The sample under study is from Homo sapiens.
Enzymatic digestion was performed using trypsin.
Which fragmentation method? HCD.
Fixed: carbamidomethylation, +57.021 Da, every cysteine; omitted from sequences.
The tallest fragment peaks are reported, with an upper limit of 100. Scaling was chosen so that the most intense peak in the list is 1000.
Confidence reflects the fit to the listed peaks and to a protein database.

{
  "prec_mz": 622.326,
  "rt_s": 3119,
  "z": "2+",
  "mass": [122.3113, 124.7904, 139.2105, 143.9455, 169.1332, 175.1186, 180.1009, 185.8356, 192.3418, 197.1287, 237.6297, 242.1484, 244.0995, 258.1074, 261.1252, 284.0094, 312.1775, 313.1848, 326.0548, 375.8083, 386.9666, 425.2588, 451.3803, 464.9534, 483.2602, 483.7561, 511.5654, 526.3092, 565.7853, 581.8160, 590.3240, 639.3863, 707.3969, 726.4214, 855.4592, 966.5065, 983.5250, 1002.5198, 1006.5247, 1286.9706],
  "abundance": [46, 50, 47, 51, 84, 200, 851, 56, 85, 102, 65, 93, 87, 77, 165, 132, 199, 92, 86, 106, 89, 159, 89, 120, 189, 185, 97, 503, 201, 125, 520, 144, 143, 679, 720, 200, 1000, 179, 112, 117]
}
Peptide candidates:
1. LM(ox)QESLTLHR: 99%
Mods: oxidation on M2 | Molecular formula: C52H90N16O17S | Explained intensity: 64% | Cleavages seen: 9 of 9 | From protein: Serotonin N-acetyltransferase (AANAT, Q16613) | Order not fixed by the main ion series: none
Peak assignments:
175.1186 y1
197.1287 b2-CH4SO
258.1074 internal QE
261.1252 b2
312.1775 y2
425.2588 y3
483.2602 y8-H2O++
483.7561 y8-NH3++
526.3092 y4
565.7853 y9++
590.3240 parent-CH4SO++
639.3863 y5
726.4214 y6
855.4592 y7
966.5065 y8-NH3
983.5250 y8